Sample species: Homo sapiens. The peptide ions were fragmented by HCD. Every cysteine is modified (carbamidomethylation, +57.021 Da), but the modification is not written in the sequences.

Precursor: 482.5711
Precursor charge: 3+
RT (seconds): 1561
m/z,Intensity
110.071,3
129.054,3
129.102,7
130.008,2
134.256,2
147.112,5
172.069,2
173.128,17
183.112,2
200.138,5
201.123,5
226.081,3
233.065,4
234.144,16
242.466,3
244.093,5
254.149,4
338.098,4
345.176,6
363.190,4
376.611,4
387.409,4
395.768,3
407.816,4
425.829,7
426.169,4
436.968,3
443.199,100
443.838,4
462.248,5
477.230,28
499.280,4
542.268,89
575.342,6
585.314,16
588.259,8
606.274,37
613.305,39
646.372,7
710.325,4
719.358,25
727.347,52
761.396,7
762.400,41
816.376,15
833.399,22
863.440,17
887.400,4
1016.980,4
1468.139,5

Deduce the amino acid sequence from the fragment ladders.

Precursor m/z 482.5711 at 3+ works out to 1444.691 Da neutral mass.

The y ladder begins at 19.018 (water plus a proton) and is read from the C-terminus:
y1 147.112: +128.094 = K
y2 234.144: +87.032 = S
y3 363.190: +129.046 = E
y4 477.230: +114.040 = N
y5 606.274: +129.044 = E
y6 719.358: +113.084 = L/I
y7 833.399: +114.041 = N
How far from the last y ion to MH+? 612.30 = a stretch of undetermined residues

b series (read from the N-terminus; start 1.007, a proton):
b? 443.199: +442.192 = a stretch of undetermined residues
b? 542.268: +99.069 = V
b? 613.305: +71.037 = A
b? 727.347: +114.042 = N

Combined: <gap 442.192>VANLENESK. These steps give only the mass of each gap. Any L could be I.

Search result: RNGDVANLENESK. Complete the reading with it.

- RNGD: calculated 442.192, observed 442.192
Whole peptide: calculated 1444.691 Da, measured 1444.691.

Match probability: 99%
Fragment annotation:
- b4, 443.199
- b5, 542.268
- b7, 727.347
- b6, 613.305
- y5, 606.274
- y4, 477.230
- y6, 719.358
- y7, 833.399
- y2, 234.144
- a6, 585.314
- y7-NH3, 816.376
- y5-H2O, 588.259
- y1-H2O, 129.102
- y3-H2O, 345.176
- internal EN, 244.093
- y1, 147.112
- b4-NH3, 426.169
- b7-NH3, 710.325
- y3, 363.190
- internal EN-H2O, 226.081